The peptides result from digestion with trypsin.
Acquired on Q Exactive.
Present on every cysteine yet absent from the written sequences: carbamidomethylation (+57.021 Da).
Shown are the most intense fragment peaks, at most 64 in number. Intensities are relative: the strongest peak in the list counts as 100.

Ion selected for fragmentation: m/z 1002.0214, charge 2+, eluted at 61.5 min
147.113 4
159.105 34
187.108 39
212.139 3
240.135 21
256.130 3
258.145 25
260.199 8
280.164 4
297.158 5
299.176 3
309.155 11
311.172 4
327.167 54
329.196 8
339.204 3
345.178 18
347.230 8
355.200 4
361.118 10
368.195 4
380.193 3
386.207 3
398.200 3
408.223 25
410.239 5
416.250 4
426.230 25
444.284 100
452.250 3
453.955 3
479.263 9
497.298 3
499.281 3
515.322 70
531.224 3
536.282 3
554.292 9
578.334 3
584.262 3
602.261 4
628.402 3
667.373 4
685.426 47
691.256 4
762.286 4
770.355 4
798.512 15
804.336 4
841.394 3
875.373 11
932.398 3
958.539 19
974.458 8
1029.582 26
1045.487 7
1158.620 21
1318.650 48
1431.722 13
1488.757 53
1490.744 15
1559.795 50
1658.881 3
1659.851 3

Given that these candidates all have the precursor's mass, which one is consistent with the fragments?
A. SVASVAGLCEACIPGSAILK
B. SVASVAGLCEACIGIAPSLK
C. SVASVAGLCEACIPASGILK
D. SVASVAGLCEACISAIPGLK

Answer B: SVASVAGLCEACIGIAPSLK.

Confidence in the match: very high
Annotated peaks:
m/z 147.11: y1
m/z 187.11: b2
m/z 240.14: b3-H2O
m/z 256.13: int. APS
m/z 258.15: b3
m/z 260.20: y2
m/z 327.17: b4-H2O
m/z 339.20: int. GIAP
m/z 345.18: b4
m/z 347.23: y3
m/z 361.12: int. CEA
m/z 426.23: b5-H2O
m/z 444.28: y4
m/z 515.32: y5
m/z 554.29: b7-H2O
m/z 628.40: y6
m/z 667.37: b8-H2O
m/z 685.43: y7
m/z 798.51: y8
m/z 958.54: y9
m/z 974.46: b10
m/z 1029.58: y10
m/z 1045.49: b11
m/z 1158.62: y11
m/z 1318.65: y12
m/z 1431.72: y13
m/z 1488.76: y14
m/z 1559.80: y15
m/z 1658.88: y16